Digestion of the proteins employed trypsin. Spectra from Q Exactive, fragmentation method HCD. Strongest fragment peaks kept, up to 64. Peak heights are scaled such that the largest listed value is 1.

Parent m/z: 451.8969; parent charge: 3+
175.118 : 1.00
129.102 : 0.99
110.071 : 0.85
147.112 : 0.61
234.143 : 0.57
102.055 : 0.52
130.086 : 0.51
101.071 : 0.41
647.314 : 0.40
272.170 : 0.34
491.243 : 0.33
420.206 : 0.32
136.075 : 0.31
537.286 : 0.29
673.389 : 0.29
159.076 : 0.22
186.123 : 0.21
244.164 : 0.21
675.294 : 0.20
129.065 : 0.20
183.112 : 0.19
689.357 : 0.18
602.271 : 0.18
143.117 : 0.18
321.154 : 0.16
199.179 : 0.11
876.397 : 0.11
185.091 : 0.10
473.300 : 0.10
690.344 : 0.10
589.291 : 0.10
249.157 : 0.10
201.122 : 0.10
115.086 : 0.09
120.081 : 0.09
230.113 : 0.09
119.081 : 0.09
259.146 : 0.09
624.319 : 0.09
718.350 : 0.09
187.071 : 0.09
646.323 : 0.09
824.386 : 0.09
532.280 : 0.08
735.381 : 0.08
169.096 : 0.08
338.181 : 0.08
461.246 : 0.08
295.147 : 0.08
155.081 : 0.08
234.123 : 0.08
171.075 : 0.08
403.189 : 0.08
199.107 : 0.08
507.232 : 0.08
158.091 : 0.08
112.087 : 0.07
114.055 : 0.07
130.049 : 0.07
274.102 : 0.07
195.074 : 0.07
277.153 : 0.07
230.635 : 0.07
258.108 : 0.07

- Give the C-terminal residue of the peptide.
  Lysine [K].

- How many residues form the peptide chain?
  13 residues.

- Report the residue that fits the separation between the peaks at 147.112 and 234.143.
  The spacing comes out at 87.031. That corresponds to serine (S), residue mass 87.032.

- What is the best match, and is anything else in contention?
  QVLHGEAQAGESK (prob. 99%)

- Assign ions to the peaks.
  101.07: a1
102.06: E immonium
110.07: H immonium
129.10: y1-H2O
130.09: y1-NH3
147.11: y1
230.64: b4-H2O^2
234.14: y2
258.11: internal GEA
259.15: b5-H2O^2
274.10: internal GES
420.21: y4
461.25: b4-NH3
491.24: y5
507.23: y10^2
602.27: y6-NH3
646.32: b6-H2O
647.31: b6-NH3
690.34: y7
718.35: b7-NH3
735.38: b7
876.40: y9

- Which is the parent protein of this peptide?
  Adenylyltransferase and sulfurtransferase MOCS3 (Mocs3, A2BDX3), residues 125 to 137.